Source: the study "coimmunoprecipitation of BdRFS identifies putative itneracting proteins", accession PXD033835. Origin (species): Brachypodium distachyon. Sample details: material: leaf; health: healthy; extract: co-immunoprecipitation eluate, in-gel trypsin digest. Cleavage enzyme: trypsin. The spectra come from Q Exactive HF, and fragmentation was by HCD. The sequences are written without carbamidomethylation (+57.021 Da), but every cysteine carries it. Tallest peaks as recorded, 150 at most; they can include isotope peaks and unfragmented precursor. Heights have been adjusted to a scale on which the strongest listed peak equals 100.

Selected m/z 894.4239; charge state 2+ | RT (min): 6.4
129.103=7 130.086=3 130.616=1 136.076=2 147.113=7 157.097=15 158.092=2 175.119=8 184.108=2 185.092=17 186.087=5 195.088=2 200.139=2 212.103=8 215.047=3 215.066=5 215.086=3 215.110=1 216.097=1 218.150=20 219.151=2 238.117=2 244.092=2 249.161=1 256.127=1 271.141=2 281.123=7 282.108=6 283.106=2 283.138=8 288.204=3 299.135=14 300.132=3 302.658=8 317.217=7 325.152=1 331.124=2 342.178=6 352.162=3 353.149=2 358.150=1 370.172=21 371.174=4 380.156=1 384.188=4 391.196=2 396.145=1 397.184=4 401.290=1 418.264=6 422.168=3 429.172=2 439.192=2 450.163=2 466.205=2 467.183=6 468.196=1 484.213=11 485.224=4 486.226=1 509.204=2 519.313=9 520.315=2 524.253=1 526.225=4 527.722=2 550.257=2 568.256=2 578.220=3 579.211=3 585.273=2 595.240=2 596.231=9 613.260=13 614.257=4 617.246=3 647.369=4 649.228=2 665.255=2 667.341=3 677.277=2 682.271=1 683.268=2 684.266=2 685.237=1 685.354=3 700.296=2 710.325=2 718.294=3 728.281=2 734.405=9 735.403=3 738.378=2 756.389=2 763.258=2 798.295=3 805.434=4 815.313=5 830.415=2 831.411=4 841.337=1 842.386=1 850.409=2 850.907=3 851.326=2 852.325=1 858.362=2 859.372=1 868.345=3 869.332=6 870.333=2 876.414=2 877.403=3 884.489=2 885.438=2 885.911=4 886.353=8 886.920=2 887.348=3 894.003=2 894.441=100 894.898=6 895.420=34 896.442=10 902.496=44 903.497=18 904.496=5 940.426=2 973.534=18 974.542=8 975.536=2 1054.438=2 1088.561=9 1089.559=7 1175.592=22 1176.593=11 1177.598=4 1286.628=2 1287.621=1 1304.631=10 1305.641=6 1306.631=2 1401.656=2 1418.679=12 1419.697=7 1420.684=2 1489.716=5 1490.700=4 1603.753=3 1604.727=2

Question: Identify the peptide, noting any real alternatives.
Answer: SPNANESDAPASQTTVAK
ID confidence: near certain

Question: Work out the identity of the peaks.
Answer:
- 129.10: y(1)-H2O
- 130.09: y(1)-NH3
- 147.11: y(1)
- 157.10: a(2)
- 158.09: internal-NA-CO
- 184.11: internal-PN-CO
- 185.09: b(2)
- 186.09: internal-NA
- 200.14: y(2)-H2O
- 212.10: internal-PN
- 216.10: internal-SQ
- 218.15: y(2)
- 219.15: y(2) M+1
- 238.12: internal-PAS-H2O
- 244.09: internal-NE
- 256.13: internal-PAS
- 271.14: a(3)
- 281.12: b(3)-H2O
- 282.11: b(3)-NH3
- 283.14: internal-PNA
- 299.14: b(3)
- 300.13: internal-NAN
- 317.22: y(3)
- 331.12: internal-NES
- 342.18: a(4)
- 352.16: b(4)-H2O
- 353.15: b(4)-NH3
- 370.17: b(4)
- 371.17: b(4) M+1
- 384.19: internal-PASQ
- 397.18: internal-PNAN
- 418.26: y(4)
- 429.17: internal-NANE
- 466.21: b(5)-H2O
- 467.18: b(5)-NH3
- 484.21: b(5)
- 519.31: y(5)
- 520.32: y(5) M+1
- 526.23: internal-PNANE
- 595.24: b(6)-H2O
- 596.23: b(6)-NH3
- 613.26: b(6)
- 647.37: y(6)
- 682.27: b(7)-H2O
- 683.27: b(7)-NH3
- 684.27: b(7)-NH3 M+1
- 700.30: b(7)
- 734.41: y(7)
- 735.40: y(7) M+1
- 798.30: b(8)-NH3
- 805.43: y(8)
- 815.31: b(8)
- 842.39: y(17)-NH3++
- 850.91: y(17)++
- 858.36: a(9)
- 859.37: a(9) M+1
- 868.35: b(9)-H2O
- 869.33: b(9)-NH3
- 870.33: b(9)-NH3 M+1
- 884.49: y(9)-H2O
- 885.91: parent-NH3++
- 886.35: b(9)
- 902.50: y(9)
- 903.50: y(9) M+1
- 904.50: y(9) M+2
- 973.53: y(10)
- 974.54: y(10) M+1
- 1054.44: b(11)
- 1088.56: y(11)
- 1089.56: y(11) M+1
- 1175.59: y(12)
- 1176.59: y(12) M+1
- 1177.60: y(12) M+2
- 1286.63: y(13)-H2O
- 1287.62: y(13)-H2O M+1
- 1304.63: y(13)
- 1305.64: y(13) M+1
- 1401.66: y(14)-NH3
- 1418.68: y(14)
- 1489.72: y(15)
- 1603.75: y(16)

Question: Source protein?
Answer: alpha-glucan, water dikinase (LOC100827121, I1GYJ5), residues 265 to 282.

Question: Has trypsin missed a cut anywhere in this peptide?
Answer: None.

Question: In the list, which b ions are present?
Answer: b2, b3, b4, b5, b6, b7, b8, b9 and b11.

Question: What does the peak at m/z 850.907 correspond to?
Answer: The ion y(17)++ accounts for m/z 850.907: the last 17 residues (PNANESDAPASQTTVAK), charge 2+.